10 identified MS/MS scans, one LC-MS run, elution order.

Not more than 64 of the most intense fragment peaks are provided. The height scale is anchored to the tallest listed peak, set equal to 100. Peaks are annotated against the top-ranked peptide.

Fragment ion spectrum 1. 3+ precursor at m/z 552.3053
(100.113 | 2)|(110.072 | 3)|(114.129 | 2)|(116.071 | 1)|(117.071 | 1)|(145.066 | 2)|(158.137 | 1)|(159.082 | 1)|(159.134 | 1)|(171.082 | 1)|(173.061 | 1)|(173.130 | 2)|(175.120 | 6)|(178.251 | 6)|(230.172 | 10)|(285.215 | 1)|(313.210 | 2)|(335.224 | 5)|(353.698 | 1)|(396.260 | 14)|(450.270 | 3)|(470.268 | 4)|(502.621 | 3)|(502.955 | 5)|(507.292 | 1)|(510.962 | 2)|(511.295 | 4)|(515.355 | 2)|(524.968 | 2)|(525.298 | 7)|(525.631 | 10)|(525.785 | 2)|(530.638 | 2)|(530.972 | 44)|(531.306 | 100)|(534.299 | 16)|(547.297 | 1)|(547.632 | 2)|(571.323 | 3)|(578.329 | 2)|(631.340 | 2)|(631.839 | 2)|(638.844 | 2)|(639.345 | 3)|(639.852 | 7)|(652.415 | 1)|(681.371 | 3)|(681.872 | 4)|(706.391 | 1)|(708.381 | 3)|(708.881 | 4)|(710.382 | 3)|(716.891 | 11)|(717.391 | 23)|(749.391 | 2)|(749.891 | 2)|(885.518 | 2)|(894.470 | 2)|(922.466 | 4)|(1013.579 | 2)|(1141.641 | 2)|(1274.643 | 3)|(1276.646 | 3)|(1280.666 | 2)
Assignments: 175.12 -> y1, 335.22 -> y3 2+, 885.52 -> y5, 1013.58 -> y6, 507.29 -> y6 2+, 1141.64 -> y7, 571.32 -> y7 2+, 639.85 -> y8 2+, 515.36 -> y2-NH3, 652.42 -> y3-NH3, 631.34 -> y8-NH3 2+, 450.27 -> b2-CH4SO, 578.33 -> b3-CH4SO, 706.39 -> b4-CH4SO, 922.47 -> b6-CH4SO, 530.97 -> parent-CH4SO 3+, 110.07 -> immonium H, 230.17 -> cleaved tag, 631.84 -> y8-NH3 2+ isotope
Suggested sequence: (tmt)-M(ox)HQQSEHK(tmt)R
Certainty: 90%
Other contenders: nothing close
Modified residues: a TMT 6/10/11-plex tag on the N-terminus, oxidation on M1 and a TMT 6/10/11-plex tag on K8 | Precursor error: +10.0 ppm | Bonds covered: 6 of 8 | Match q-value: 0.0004

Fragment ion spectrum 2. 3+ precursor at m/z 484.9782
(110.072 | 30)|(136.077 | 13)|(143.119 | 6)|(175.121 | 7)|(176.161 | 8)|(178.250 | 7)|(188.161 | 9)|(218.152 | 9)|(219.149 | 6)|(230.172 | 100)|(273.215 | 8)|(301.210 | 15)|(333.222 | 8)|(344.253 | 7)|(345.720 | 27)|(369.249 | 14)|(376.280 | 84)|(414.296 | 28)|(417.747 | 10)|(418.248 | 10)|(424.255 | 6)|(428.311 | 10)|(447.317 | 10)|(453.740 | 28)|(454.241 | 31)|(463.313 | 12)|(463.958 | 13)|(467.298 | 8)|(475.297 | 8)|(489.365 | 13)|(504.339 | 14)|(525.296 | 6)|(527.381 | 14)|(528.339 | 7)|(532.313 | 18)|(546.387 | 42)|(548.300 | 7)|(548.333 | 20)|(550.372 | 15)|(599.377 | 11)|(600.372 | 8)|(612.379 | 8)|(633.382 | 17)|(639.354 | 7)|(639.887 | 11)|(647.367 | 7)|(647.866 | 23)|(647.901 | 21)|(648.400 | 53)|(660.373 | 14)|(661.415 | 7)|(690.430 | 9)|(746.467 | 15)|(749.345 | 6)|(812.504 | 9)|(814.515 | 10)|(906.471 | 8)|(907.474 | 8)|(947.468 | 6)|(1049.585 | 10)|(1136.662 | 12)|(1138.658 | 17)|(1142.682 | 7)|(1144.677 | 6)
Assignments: 376.28 -> y1, 504.34 -> y2, 633.38 -> y3, 746.47 -> y4, 301.21 -> b1, 414.30 -> b2, 475.30 -> b6 2+, 690.43 -> b4-NH3, 345.72 -> b4-NH3 2+, 273.22 -> a1, 110.07 -> immonium H, 230.17 -> cleaved tag
Suggested sequence: (tmt)-ALHRLEQK(tmt)
Certainty: 99%
Other contenders: nothing close
Modified residues: a TMT 6/10/11-plex tag on the N-terminus and a TMT 6/10/11-plex tag on K8 | Precursor error: +10.3 ppm | Bonds covered: 6 of 7 | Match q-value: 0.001

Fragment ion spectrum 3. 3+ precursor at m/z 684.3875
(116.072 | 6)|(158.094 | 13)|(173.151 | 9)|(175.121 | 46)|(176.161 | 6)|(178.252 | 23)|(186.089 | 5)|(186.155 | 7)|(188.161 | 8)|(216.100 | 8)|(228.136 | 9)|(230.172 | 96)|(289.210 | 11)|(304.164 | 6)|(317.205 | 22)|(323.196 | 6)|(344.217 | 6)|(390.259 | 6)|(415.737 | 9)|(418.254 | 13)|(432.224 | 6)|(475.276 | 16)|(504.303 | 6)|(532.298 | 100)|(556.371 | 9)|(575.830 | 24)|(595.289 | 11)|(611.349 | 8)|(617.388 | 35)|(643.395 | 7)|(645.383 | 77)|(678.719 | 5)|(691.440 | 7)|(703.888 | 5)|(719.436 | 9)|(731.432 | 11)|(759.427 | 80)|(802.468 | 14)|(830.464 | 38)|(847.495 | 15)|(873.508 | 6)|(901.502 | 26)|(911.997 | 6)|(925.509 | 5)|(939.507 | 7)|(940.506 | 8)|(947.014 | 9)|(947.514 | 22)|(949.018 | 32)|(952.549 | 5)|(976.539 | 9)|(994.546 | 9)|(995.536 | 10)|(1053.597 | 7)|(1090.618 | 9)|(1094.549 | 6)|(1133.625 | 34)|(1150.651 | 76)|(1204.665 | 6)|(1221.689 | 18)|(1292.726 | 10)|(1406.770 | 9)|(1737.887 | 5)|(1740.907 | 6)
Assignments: 175.12 -> y1, 304.16 -> y2, 432.22 -> y3, 595.29 -> y4, 952.55 -> y5, 1053.60 -> y6, 1150.65 -> y7, 575.83 -> y7 2+, 1221.69 -> y8, 611.35 -> y8 2+, 1292.73 -> y9, 1406.77 -> y10, 703.89 -> y10 2+, 317.21 -> b1, 418.25 -> b2, 475.28 -> b3, 532.30 -> b4, 645.38 -> b5, 759.43 -> b6, 830.46 -> b7, 901.50 -> b8, 158.09 -> y1-NH3, 1133.63 -> y7-NH3, 1204.67 -> y8-NH3, 289.21 -> a1, 390.26 -> a2, 504.30 -> a4, 617.39 -> a5, 731.43 -> a6, 802.47 -> a7, 873.51 -> a8, 186.09 -> int. NA, 216.10 -> int. TGG, 228.14 -> int. LN, 556.37 -> int. PTK(tmt), 719.44 -> int. PTK(tmt)Y, 847.50 -> int. PTK(tmt)YQ, 976.54 -> int. PTK(tmt)YQE, 230.17 -> cleaved tag
Suggested sequence: (tmt)-STGGLNAAPTK(tmt)YQER
Certainty: 99%
Other contenders: nothing close
Modified residues: a TMT 6/10/11-plex tag on the N-terminus and a TMT 6/10/11-plex tag on K11 | Precursor error: +9.4 ppm | Bonds covered: 14 of 14 | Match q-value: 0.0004

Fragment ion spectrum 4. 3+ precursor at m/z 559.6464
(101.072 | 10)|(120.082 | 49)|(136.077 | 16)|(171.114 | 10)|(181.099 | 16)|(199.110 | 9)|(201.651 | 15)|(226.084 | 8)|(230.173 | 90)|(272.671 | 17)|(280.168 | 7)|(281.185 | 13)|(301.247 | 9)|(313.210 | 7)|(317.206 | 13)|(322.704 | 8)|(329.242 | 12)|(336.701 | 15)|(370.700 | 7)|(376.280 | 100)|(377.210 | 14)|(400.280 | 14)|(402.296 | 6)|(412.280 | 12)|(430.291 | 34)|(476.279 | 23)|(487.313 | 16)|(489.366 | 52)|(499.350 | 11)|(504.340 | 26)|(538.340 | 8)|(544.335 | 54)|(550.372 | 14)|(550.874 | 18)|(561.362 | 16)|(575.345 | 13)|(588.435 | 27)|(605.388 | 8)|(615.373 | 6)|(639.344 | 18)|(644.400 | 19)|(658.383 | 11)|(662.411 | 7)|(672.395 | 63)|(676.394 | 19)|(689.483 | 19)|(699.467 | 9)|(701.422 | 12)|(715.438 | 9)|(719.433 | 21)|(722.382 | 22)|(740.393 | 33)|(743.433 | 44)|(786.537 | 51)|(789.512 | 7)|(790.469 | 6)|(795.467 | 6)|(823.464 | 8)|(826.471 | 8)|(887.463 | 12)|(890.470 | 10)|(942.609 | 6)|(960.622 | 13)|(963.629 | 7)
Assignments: 376.28 -> y1, 504.34 -> y2, 605.39 -> y3, 662.41 -> y4, 719.43 -> y5, 790.47 -> y6, 377.21 -> b1, 476.28 -> b2, 639.34 -> b3, 740.39 -> b4, 887.46 -> b5, 487.31 -> y2-NH3, 644.40 -> y4-H2O, 322.70 -> y4-H2O 2+, 701.42 -> y5-H2O, 412.28 -> b2-CH4SO, 575.35 -> b3-CH4SO, 676.39 -> b4-CH4SO, 722.38 -> b4-H2O, 823.46 -> b5-CH4SO, 101.07 -> immonium Q, 120.08 -> immonium F, 136.08 -> immonium Y, 230.17 -> cleaved tag
Suggested sequence: (tmt)-M(ox)VYTFAGGTQK(tmt)
Certainty: 99%
Other contenders: nothing close
Modified residues: a TMT 6/10/11-plex tag on the N-terminus, oxidation on M1 and a TMT 6/10/11-plex tag on K11 | Precursor error: +9.8 ppm | Bonds covered: 10 of 10 | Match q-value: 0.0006

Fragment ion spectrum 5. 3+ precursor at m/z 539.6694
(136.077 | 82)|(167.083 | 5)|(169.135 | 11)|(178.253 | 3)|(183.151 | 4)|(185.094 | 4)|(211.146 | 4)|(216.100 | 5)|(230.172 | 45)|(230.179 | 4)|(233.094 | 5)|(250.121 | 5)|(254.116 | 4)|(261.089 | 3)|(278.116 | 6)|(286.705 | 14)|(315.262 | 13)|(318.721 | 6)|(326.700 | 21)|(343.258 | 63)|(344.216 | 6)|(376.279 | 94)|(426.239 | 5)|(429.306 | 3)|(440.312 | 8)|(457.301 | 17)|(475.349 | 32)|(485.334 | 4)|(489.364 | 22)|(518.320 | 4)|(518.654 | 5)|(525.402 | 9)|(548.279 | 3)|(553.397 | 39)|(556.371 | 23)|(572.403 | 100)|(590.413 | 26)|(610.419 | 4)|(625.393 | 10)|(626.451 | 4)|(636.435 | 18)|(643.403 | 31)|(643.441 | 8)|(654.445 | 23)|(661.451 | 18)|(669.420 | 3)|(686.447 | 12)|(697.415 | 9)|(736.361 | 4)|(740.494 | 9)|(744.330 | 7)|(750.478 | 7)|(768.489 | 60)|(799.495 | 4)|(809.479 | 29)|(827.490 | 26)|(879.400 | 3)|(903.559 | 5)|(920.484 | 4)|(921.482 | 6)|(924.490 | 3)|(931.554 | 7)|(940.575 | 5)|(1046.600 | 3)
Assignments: 376.28 -> y1, 475.35 -> y2, 572.40 -> y3, 286.71 -> y3 2+, 686.45 -> y4, 343.26 -> b1, 440.31 -> b2, 553.40 -> b3, 654.45 -> b4, 768.49 -> b5, 931.55 -> b6, 669.42 -> y4-NH3, 1046.60 -> y7-H2O, 636.44 -> b4-H2O, 750.48 -> b5-H2O, 315.26 -> a1, 525.40 -> a3, 626.45 -> a4, 740.49 -> a5, 903.56 -> a6, 183.15 -> int. PL-CO, 211.15 -> int. PL, 216.10 -> int. TN, 250.12 -> int. NY-CO, 278.12 -> int. NY, 426.24 -> int. PLTN, 136.08 -> immonium Y, 230.17 -> cleaved tag
Suggested sequence: (tmt)-LPLTNYNPVK(tmt)
Certainty: 99%
Other contenders: nothing close
Modified residues: a TMT 6/10/11-plex tag on the N-terminus and a TMT 6/10/11-plex tag on K10 | Precursor error: +9.9 ppm | Bonds covered: 9 of 9 | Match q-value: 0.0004

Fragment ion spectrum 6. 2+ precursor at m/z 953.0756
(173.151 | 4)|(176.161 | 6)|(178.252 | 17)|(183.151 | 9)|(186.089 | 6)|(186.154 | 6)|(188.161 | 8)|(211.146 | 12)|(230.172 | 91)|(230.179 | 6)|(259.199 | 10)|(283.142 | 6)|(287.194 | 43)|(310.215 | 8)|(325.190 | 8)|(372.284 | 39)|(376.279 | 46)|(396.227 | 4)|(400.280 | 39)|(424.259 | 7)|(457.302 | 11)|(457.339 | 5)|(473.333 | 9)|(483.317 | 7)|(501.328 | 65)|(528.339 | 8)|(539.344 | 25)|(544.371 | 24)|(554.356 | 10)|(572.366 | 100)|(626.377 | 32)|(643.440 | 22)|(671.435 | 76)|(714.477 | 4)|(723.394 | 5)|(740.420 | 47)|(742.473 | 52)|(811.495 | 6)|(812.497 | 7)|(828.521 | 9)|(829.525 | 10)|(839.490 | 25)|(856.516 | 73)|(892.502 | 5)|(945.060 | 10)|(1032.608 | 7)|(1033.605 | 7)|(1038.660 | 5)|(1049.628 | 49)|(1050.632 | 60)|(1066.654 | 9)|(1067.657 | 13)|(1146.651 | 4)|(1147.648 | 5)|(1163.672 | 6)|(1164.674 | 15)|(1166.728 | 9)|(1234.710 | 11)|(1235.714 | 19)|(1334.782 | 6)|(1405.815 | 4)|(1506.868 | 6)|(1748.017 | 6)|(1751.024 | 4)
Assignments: 376.28 -> y1, 539.34 -> y2, 626.38 -> y3, 740.42 -> y4, 839.49 -> y5, 1049.63 -> y7, 1163.67 -> y8, 1234.71 -> y9, 287.19 -> b1, 400.28 -> b2, 501.33 -> b3, 572.37 -> b4, 671.44 -> b5, 742.47 -> b6, 856.52 -> b7, 1066.65 -> b9, 723.39 -> y4-NH3, 1032.61 -> y7-NH3, 1146.65 -> y8-NH3, 483.32 -> b3-H2O, 554.36 -> b4-H2O, 259.20 -> a1, 372.28 -> a2, 473.33 -> a3, 544.37 -> a4, 643.44 -> a5, 714.48 -> a6, 828.52 -> a7, 1038.66 -> a9, 183.15 -> int. PL-CO, 186.09 -> int. AN, 211.15 -> int. PL, 283.14 -> int. ANP, 310.22 -> int. PLV, 325.19 -> int. NPL, 396.23 -> int. ANPL, 424.26 -> int. NPLV, 230.17 -> cleaved tag, 1033.61 -> y7-NH3 isotope, 1050.63 -> y7 isotope, 1147.65 -> y8-NH3 isotope
Suggested sequence: (tmt)-GITAVANPLVNSYK(tmt)
Certainty: 99%
Other contenders: nothing close
Modified residues: a TMT 6/10/11-plex tag on the N-terminus and a TMT 6/10/11-plex tag on K14 | Precursor error: +12.0 ppm | Bonds covered: 12 of 13 | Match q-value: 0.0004

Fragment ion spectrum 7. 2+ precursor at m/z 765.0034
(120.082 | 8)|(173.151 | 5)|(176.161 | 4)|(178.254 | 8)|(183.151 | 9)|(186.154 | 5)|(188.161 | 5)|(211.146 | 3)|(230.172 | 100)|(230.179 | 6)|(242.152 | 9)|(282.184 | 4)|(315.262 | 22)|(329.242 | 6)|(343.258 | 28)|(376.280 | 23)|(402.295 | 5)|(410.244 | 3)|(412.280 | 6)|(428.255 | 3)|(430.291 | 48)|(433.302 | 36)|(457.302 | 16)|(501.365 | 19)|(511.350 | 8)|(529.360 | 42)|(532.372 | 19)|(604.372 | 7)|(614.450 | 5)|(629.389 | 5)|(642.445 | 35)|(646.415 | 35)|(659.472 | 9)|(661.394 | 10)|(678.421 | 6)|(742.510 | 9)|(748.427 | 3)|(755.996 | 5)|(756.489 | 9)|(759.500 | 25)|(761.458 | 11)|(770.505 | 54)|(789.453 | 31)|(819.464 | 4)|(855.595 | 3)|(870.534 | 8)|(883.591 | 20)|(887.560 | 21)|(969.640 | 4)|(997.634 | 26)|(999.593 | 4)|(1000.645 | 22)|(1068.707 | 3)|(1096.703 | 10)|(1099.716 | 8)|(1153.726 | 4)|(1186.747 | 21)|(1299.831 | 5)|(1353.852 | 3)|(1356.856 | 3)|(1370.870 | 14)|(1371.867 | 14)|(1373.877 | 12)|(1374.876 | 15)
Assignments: 376.28 -> y1, 433.30 -> y2, 532.37 -> y3, 646.42 -> y4, 759.50 -> y5, 887.56 -> y6, 1000.65 -> y7, 1099.72 -> y8, 1186.75 -> y9, 343.26 -> b1, 430.29 -> b2, 529.36 -> b3, 642.45 -> b4, 770.51 -> b5, 883.59 -> b6, 997.63 -> b7, 1096.70 -> b8, 1153.73 -> b9, 629.39 -> y4-NH3, 870.53 -> y6-NH3, 412.28 -> b2-H2O, 511.35 -> b3-H2O, 315.26 -> a1, 402.30 -> a2, 501.37 -> a3, 614.45 -> a4, 742.51 -> a5, 855.60 -> a6, 969.64 -> a7, 1068.71 -> a8, 756.00 -> parent-H2O 2+, 756.49 -> parent-NH3 2+, 242.15 -> int. LQ, 428.26 -> int. SVLQ, 230.17 -> cleaved tag
Suggested sequence: (tmt)-LSVLQINVGK(tmt)
Certainty: 99%
Other contenders: nothing close
Modified residues: a TMT 6/10/11-plex tag on the N-terminus and a TMT 6/10/11-plex tag on K10 | Precursor error: +11.0 ppm | Bonds covered: 9 of 9 | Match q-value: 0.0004

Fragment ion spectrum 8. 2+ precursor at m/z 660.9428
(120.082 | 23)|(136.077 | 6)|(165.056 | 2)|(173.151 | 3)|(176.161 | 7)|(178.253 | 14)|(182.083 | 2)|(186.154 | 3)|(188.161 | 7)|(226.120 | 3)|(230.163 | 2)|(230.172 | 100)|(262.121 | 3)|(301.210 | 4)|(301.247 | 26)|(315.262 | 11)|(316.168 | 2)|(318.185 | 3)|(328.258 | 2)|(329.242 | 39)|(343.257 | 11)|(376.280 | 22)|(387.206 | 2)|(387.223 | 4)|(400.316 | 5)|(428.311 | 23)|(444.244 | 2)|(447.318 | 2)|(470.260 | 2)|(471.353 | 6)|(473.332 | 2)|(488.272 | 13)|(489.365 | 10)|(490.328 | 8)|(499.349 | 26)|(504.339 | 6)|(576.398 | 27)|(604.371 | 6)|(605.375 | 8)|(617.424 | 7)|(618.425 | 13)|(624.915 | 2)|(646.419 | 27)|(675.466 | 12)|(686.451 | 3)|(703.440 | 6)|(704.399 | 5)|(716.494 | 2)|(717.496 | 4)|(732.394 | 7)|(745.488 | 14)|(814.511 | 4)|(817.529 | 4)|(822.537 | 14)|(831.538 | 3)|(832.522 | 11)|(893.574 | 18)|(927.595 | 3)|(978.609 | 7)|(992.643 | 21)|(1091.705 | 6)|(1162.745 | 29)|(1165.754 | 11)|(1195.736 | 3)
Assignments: 376.28 -> y1, 489.37 -> y2, 576.40 -> y3, 675.47 -> y4, 822.54 -> y5, 893.57 -> y6, 992.64 -> y7, 329.24 -> b1, 428.31 -> b2, 499.35 -> b3, 646.42 -> b4, 745.49 -> b5, 832.52 -> b6, 814.51 -> b6-H2O, 927.60 -> b7-H2O, 301.25 -> a1, 400.32 -> a2, 471.35 -> a3, 618.43 -> a4, 717.50 -> a5, 318.19 -> int. VAF, 120.08 -> immonium F, 230.17 -> cleaved tag
Suggested sequence: (tmt)-VVAFVSLK(tmt)
Certainty: 99%
Other contenders: nothing close
Modified residues: a TMT 6/10/11-plex tag on the N-terminus and a TMT 6/10/11-plex tag on K8 | Precursor error: +9.7 ppm | Bonds covered: 7 of 7 | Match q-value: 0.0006

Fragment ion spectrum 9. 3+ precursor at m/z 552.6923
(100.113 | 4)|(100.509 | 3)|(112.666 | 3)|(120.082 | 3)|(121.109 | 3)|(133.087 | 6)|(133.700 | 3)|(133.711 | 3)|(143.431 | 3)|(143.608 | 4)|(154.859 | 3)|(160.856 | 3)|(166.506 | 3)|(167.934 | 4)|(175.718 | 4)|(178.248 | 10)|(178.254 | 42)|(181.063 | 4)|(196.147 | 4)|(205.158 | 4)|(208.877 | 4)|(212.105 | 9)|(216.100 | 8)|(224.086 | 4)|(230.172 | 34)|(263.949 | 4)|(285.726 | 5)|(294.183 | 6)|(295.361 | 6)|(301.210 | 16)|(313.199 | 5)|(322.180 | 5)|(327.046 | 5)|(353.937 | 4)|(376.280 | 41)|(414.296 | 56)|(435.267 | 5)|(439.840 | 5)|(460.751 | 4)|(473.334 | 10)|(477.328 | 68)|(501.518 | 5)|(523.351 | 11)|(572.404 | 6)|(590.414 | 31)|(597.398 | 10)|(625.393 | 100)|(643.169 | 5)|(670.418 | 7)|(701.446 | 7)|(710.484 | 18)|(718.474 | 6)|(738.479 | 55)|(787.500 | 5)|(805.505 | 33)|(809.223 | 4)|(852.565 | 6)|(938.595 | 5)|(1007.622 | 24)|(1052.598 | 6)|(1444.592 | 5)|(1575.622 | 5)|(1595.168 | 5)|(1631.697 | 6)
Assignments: 376.28 -> y1, 477.33 -> y2, 590.41 -> y3, 718.47 -> y4, 805.51 -> y5, 301.21 -> b1, 414.30 -> b2, 625.39 -> b4, 738.48 -> b5, 938.60 -> b7, 572.40 -> y3-H2O, 701.45 -> y4-NH3, 787.50 -> y5-H2O, 597.40 -> a4, 710.48 -> a5, 212.11 -> int. PN, 216.10 -> int. SQ, 230.17 -> cleaved tag
Suggested sequence: (tmt)-ALPNILSQLTK(tmt)
Certainty: 99%
Other contenders: nothing close
Modified residues: a TMT 6/10/11-plex tag on the N-terminus and a TMT 6/10/11-plex tag on K11 | Precursor error: +9.9 ppm | Bonds covered: 9 of 10 | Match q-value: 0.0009

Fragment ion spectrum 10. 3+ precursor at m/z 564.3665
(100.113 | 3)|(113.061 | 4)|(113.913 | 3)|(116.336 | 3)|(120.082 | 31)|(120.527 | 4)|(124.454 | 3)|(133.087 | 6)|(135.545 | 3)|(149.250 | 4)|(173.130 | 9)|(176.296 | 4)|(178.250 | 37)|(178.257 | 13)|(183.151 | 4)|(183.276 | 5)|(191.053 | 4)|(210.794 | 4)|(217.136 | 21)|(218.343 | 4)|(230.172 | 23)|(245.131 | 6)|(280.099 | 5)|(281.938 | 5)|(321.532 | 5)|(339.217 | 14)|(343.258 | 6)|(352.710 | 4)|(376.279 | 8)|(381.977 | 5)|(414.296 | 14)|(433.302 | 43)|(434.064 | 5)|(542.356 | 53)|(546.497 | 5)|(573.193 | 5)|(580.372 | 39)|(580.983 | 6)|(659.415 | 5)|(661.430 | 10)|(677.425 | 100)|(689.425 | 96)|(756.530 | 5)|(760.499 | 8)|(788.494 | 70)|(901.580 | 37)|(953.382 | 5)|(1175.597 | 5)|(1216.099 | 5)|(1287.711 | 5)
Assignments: 376.28 -> y1, 433.30 -> y2, 580.37 -> y3, 677.43 -> y4, 339.22 -> y4 2+, 343.26 -> b1, 414.30 -> b2, 542.36 -> b3, 689.43 -> b4, 788.49 -> b5, 901.58 -> b6, 659.42 -> y4-H2O, 661.43 -> a4, 760.50 -> a5, 217.14 -> int. PF-CO, 245.13 -> int. PF, 120.08 -> immonium F, 230.17 -> cleaved tag
Suggested sequence: (tmt)-IAQFVLLPFGK(tmt)
Certainty: 99%
Other contenders: nothing close
Modified residues: a TMT 6/10/11-plex tag on the N-terminus and a TMT 6/10/11-plex tag on K11 | Precursor error: +11.2 ppm | Bonds covered: 10 of 10 | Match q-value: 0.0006

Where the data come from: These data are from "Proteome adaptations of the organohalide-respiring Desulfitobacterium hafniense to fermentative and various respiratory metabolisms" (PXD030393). organism=Desulfitobacterium hafniense DCB-2. Conditions of this sample: strain: DCB-2; material: cells; extract: OFF-Gel peptide fraction; fraction: 12. Proteolysis: trypsin. Precursors were fragmented using HCD; instrument: Orbitrap Fusion Lumos.